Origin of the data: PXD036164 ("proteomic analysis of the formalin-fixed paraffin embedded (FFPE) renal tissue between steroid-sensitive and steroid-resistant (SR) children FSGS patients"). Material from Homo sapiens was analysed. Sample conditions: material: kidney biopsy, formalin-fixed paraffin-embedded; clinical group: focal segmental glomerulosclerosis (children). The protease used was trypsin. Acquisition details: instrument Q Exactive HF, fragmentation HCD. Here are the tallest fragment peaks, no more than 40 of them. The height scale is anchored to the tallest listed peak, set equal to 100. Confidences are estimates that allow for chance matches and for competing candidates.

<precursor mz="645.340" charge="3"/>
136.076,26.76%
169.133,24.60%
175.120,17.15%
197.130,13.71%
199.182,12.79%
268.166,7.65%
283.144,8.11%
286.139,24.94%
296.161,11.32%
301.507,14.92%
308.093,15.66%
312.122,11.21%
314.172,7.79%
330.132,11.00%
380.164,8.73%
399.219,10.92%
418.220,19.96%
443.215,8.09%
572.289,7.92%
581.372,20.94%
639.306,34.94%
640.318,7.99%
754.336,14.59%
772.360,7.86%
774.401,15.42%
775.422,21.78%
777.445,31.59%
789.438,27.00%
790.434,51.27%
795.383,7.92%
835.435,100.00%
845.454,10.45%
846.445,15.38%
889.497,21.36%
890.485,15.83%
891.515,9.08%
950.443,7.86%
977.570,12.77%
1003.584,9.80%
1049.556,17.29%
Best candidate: (+27.99)-LATQSNEITIPVTFESR (0.35)
Fragment ions:
175.120: y1
296.161: b3-18
314.172: b3
418.220: y7(2+)
639.306: y5
754.336: b7-18
772.360: b7
835.435: y7
1049.556: y9